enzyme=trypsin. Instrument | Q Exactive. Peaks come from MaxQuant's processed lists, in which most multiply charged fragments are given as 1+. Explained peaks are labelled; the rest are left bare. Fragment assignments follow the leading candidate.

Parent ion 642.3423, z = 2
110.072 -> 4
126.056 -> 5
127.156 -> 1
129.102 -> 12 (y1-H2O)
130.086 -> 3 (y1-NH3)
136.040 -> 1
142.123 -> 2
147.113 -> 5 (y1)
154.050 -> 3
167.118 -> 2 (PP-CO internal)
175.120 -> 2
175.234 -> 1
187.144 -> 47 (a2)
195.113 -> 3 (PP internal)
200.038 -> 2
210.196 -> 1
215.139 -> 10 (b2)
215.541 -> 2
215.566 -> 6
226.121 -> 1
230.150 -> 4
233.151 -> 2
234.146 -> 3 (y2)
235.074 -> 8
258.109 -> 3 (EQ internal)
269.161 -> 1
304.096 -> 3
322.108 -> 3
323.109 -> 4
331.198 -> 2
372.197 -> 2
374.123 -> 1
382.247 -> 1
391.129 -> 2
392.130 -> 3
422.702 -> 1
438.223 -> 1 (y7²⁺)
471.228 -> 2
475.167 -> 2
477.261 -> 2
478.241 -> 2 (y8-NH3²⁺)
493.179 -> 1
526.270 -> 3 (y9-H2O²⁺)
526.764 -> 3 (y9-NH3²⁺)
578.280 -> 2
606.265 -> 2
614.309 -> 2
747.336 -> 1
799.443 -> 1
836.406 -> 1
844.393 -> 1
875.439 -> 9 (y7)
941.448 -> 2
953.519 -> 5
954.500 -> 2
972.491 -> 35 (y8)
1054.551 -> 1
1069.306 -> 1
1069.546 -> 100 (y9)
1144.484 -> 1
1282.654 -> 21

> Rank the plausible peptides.
TIPPPREQMSK (near certain, 98%)

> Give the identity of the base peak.
It is y9 at m/z 1069.546: the last 9 residues (PPPREQMSK), charge 1+.

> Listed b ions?
b2.